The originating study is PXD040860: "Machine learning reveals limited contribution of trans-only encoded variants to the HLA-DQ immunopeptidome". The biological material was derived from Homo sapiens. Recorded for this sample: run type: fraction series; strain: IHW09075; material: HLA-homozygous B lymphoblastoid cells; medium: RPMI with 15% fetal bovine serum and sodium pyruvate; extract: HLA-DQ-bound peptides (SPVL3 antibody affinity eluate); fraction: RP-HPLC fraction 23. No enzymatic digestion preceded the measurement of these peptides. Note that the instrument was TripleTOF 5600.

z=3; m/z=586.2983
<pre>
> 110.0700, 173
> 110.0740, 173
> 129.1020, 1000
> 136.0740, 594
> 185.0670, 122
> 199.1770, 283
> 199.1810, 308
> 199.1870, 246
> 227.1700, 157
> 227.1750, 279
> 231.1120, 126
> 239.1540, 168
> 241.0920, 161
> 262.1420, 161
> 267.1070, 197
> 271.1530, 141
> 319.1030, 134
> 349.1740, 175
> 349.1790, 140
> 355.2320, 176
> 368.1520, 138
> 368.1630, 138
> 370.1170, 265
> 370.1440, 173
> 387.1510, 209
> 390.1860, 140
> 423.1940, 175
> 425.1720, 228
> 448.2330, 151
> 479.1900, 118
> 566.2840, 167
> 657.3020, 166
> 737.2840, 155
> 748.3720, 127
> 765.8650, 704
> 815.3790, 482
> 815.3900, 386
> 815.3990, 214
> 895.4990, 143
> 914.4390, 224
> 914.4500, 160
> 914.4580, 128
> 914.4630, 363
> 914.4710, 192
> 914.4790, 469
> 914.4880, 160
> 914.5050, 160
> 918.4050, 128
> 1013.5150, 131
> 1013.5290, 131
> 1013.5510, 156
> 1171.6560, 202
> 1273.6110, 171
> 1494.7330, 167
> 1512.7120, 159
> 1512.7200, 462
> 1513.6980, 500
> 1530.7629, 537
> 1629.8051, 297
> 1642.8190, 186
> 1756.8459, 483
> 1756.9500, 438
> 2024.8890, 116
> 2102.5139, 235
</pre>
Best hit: IIQEEMVVTEHVSDK, firm
Explained intensity: 36%
Backbone bonds with an ion: 9 of 14
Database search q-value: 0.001
From protein: Integral membrane protein 2C (ITM2C, Q9NQX7)
Organism: Homo sapiens
Stretches of unproven order: E5-M6, T9-H11, D14-K15
Assigned peaks: y2 262.1420, y3 349.1740, y4 448.2330, y7 815.3900, y8 914.4580, y9 1013.5290, y11 1273.6110, y13 1530.7629, y13++ 765.8650, b2 227.1750, b3 355.2320, b13++ 748.3720, y1-H2O 129.1020, y13-H2O 1512.7120, y13-NH3 1513.6980, a2 199.1810, int(TEH) 368.1520, int(QEE) 387.1510, imm. H 110.0700